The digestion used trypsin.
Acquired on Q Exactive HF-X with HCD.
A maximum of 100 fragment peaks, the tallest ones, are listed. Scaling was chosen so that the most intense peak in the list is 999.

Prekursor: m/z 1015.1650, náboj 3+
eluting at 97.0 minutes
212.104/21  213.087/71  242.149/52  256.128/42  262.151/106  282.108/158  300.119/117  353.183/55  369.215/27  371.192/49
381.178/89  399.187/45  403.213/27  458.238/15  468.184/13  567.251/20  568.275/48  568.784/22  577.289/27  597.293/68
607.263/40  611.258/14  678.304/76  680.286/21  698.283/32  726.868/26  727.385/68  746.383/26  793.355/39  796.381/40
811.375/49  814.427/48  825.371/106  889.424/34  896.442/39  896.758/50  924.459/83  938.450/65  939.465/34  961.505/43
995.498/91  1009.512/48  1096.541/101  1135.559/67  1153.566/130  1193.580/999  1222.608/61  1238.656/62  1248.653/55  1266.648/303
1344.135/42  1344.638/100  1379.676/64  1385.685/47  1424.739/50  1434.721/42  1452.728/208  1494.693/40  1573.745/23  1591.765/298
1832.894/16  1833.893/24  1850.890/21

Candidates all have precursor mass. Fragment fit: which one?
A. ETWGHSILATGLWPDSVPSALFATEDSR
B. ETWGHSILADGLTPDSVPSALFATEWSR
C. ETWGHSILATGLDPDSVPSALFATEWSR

ETWGHSILATGLWPDSVPSALFATEDSR (A).

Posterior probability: 99%
Labelled peaks: 1193.580 (y_11), 1266.648 (b_12), 1591.765 (y_15), 1452.728 (b_13), 282.108 (int. PDS-H2O), 1153.566 (b_11), 300.119 (int. PDS), 825.371 (y_7), 262.151 (y_2), 1096.541 (b_10), 995.498 (b_9), 924.459 (b_8), 678.304 (y_6), 213.087 (b_2-H2O), 597.293 (y_11(2+)), 1135.559 (b_11-H2O), 938.450 (y_8), 1379.676 (y_13), 1238.656 (a_12), 1248.653 (b_12-H2O), 1424.739 (a_13), 371.192 (int. SVPS), 811.375 (b_7), 568.275 (b_11-H2O(2+)), 399.187 (int. PDSV), 1434.721 (b_13-H2O), 256.128 (int. PSA), 1494.693 (y_14), 607.263 (y_5), 796.381 (y_15(2+)), 793.355 (b_7-H2O), 889.424 (y_16(2+)), 698.283 (b_6), 369.215 (int. PSAL), 577.289 (b_11(2+)), 726.868 (b_13(2+)), 1833.893 (b_17-H2O M+1), 1573.745 (y_15-H2O), 1850.890 (b_17), 680.286 (b_6-H2O), 1832.894 (b_17-H2O), 458.238 (int. TGLW), 611.258 (b_5)